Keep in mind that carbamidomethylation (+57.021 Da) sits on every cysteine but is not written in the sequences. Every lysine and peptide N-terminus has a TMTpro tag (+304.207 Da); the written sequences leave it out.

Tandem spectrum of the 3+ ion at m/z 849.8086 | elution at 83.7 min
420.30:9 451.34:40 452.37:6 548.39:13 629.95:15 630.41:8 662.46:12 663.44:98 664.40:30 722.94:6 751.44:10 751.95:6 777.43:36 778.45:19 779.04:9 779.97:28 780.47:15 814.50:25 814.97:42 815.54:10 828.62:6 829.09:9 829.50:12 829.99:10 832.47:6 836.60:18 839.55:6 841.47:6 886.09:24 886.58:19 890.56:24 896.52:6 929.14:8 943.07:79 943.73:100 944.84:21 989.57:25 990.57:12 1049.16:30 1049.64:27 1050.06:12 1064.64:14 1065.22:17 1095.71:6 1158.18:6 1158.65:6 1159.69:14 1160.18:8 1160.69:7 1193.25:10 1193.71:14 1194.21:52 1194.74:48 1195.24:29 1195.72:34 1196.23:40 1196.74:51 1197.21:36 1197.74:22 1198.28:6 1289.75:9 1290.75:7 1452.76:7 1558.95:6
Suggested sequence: DLEDIVGGGEYKPDK
Posterior probability: 99%
Next best: -
Mods: only the fixed ones
Molecular formula: C95[13C]21H186N20[15N]6O36
Precursor mass error: -0.4 ppm
Bond coverage: 12 of 14
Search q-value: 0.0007
Peaks accounted for: b1 420.30; y1 451.34; y1 iso1 452.37; y2-H2O or y4++ 548.39; y5++ 629.95; b3 662.46; y3 663.44; y3 iso1 664.40; y7++ 722.94; y8++ 751.44; b4 777.43; b4 iso1 778.45; y9++ 779.97; y10++ 829.50; y11++ 886.09; b5 890.56; b12++ 943.07; y12++ 943.73; b6 989.57; b6 iso1 990.57; b14++ 1049.16; y14++ 1064.64; y4 1095.71; b9 1160.69; b10 1289.75; b10 iso1 1290.75; b11 1452.76; y9 1558.95

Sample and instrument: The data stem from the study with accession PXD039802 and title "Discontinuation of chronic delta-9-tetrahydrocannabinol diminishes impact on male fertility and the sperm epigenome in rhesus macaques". The sample was sourced from Macaca mulatta. The protease here was trypsin. Spectra were acquired on Orbitrap Fusion. MS2 resolution: low (0.5 m/z tolerance).